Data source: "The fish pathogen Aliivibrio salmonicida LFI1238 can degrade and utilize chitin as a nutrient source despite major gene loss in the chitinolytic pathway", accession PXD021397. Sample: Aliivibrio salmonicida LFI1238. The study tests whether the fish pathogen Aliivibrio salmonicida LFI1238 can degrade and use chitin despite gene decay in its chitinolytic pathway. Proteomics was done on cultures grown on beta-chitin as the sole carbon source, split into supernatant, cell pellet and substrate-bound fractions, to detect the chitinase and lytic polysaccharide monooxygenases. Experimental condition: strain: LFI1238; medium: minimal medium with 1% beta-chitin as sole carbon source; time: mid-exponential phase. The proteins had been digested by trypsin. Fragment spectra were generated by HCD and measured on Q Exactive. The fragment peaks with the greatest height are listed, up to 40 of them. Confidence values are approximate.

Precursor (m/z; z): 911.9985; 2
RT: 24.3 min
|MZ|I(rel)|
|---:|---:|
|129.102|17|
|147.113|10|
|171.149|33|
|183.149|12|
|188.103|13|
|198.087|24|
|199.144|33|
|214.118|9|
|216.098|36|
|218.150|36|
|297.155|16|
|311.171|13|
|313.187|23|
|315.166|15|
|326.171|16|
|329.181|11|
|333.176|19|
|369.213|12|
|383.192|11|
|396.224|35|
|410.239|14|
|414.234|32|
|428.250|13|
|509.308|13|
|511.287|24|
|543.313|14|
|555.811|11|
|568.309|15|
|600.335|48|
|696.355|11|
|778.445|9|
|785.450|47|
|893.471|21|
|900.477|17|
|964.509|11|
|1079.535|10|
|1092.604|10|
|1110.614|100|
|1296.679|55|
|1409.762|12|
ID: VVNTLGEPIDGKGPIDAK, probability 0.99
Elemental formula: C80H135N21O27
Monoisotopic mass: 1821.9836 Da
Cleavages seen: 12 of 17
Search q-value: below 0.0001
Source protein: ATP synthase subunit alpha (atpA, B6EHT9)
Position in protein: 107-124
Order not shown by the fragments: G6-E7, P8-I9, G11-K12, P14-I15
Labelled peaks: y1-18 = 129.102, y1 = 147.113, a2 = 171.149, int(NT-28) = 188.103, int(NT-18) = 198.087, b2 = 199.144, int(VN) = 214.118, int(NT) = 216.098, y2 = 218.150, int(NTL-18) = 311.171, b3 = 313.187, y3-18 = 315.166, int(PID) = 326.171, int(NTL) = 329.181, y3 = 333.176, int(PIDG) = 383.192, b4-18 = 396.224, b4 = 414.234, y4-18 = 428.250, b5-18 = 509.308, int(PIDGK) = 511.287, y5 = 543.313, y11^2+ = 555.811, int(PIDGKG) = 568.309, y6 = 600.335, b7-17 = 696.355, y8 = 785.450, y9 = 900.477, y11-18 = 1092.604, y11 = 1110.614, y13 = 1296.679, y14 = 1409.762